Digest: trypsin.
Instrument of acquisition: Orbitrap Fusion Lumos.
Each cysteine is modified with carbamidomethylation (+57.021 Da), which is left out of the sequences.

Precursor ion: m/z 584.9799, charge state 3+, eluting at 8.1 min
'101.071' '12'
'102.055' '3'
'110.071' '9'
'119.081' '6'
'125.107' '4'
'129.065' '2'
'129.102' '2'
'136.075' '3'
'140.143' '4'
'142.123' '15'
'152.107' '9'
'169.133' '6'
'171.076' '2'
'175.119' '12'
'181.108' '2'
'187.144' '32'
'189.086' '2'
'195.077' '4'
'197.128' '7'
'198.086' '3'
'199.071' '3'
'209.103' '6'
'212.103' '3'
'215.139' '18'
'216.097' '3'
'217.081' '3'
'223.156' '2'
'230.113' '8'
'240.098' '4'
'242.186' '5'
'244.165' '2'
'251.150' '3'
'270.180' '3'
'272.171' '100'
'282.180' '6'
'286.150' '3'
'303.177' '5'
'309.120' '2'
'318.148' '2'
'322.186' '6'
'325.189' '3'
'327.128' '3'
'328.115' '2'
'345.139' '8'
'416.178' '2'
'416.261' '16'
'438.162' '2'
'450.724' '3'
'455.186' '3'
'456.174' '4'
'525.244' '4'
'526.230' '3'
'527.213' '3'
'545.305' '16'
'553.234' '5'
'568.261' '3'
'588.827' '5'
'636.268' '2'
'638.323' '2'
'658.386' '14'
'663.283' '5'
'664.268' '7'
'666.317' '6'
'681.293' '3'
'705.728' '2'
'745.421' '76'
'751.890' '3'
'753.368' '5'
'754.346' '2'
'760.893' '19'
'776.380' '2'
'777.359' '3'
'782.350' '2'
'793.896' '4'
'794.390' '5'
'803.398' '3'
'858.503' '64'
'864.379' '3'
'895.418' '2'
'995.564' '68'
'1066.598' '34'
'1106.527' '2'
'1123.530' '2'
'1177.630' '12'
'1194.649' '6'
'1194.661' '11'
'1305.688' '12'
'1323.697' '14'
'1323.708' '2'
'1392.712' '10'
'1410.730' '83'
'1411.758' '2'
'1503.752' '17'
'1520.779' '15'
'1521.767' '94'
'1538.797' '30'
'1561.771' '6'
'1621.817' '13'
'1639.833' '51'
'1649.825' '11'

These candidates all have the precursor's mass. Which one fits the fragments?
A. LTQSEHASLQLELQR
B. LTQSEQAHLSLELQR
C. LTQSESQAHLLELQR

LTQSEQAHLSLELQR, listed as B. The counts of b and y ions that match are 11 for A, 16 for B and 11 for C.

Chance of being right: 99%
Labelled peaks: Imm-Q at 101.071, Imm-E at 102.055, Imm-H at 110.071, y1 at 175.119, AH-CO internal at 181.108, a2 at 187.144, SE-CO internal at 189.086, b2-H2O at 197.128, QS-H2O internal at 198.086, SE-H2O internal at 199.071, AH internal at 209.103, TQ-H2O internal at 212.103, b2 at 215.139, QS internal at 216.097, SE internal at 217.081, HL-CO internal at 223.156, TQ internal at 230.113, HL internal at 251.150, y2-NH3 at 286.150, y2 at 303.177, AHL internal at 322.186, b3-H2O at 325.189, QSE-H2O internal at 327.128, QSE internal at 345.139, SEQA internal at 416.178, y3 at 416.261, y4 at 545.305, y10-H2O++ at 588.827, y5 at 658.386, y6 at 745.421, y13-H2O++ at 760.893, y7 at 858.503, b8 at 895.418, y8 at 995.564, y9 at 1066.598, y10-NH3 at 1177.630, y10 at 1194.661, y11-H2O at 1305.688, y11 at 1323.697, y12-H2O at 1392.712, y12 at 1410.730, y13-H2O at 1520.779, y13-NH3 at 1521.767, y13 at 1538.797, b14-NH3 at 1561.771, y14-H2O at 1621.817, y14 at 1639.833